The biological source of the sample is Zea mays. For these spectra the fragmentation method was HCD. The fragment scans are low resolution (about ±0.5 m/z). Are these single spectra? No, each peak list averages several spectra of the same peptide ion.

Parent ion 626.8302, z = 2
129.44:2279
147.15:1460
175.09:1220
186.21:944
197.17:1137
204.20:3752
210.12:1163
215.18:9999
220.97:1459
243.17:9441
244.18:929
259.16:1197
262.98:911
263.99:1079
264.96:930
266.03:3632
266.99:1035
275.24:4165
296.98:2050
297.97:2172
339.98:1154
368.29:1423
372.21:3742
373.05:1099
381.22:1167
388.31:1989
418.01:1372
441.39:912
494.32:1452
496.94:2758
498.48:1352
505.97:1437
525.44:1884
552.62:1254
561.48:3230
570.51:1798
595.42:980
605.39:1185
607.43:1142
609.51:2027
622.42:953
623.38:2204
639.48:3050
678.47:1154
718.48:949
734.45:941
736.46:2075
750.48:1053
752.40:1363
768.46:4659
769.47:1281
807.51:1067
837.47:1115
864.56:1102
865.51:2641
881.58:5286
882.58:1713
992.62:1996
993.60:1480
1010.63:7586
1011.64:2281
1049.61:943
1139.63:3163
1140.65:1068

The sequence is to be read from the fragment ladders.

The uncharged mass of the precursor at m/z 626.8302 (2+) is 1251.646 Da.

y series, read from the C-terminus, starting from water plus a proton (19.018):
y1 147.15: +128.13 = K/Q
y2 204.20: +57.05 = G
y3 275.24: +71.04 = A
y4 388.31: +113.07 = L/I
y5 525.44: +137.13 = H
y6 639.48: +114.04 = N
y7 768.46: +128.98 = E
y8 881.58: +113.12 = L/I
y9 1010.63: +129.05 = E
y10 1139.63: +129.00 = E
Last y ion to whole peptide (MH+): 113.02 = L/I

b series | from N-terminus | start H+ (1.007):
b2 243.17: +242.16 = a gap that fits E + L/I, or K/Q + N (order open)
b3 372.21: +129.04 = E
b(n) 865.51: +493.30 = a gap, not read here
b(n) 1049.61: +184.10 = a gap that fits A + L/I, or P + S (order open)
From the last b ion to the whole peptide (MH+, less water): 185.03 = a gap that fits A + N, or G + K/Q (order open)

So the match is IEELENHIAGK, and its mass works out to 1251.646 Da. Telling L from I or K from Q takes more than these masses.

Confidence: secure, 99%
Peaks accounted for: y1 at 147.15; y2-H2O at 186.21; y2 at 204.20; a2 at 215.18; b2 at 243.17; y3 at 275.24; b3 at 372.21; b3 13C at 373.05; y4 at 388.31; y8++ at 441.39; y9++ at 505.97; y5 at 525.44; y10-H2O++ at 561.48; y10++ at 570.51; y6-NH3 at 622.42; y6 at 639.48; y7-H2O at 750.48; y7 at 768.46; y7 13C at 769.47; a7 at 837.47; y8-NH3 at 864.56; b7 at 865.51; y8 at 881.58; y8 13C at 882.58; y9-H2O at 992.62; y9 at 1010.63; y9 13C at 1011.64; b9 at 1049.61; y10 at 1139.63; y10 13C at 1140.65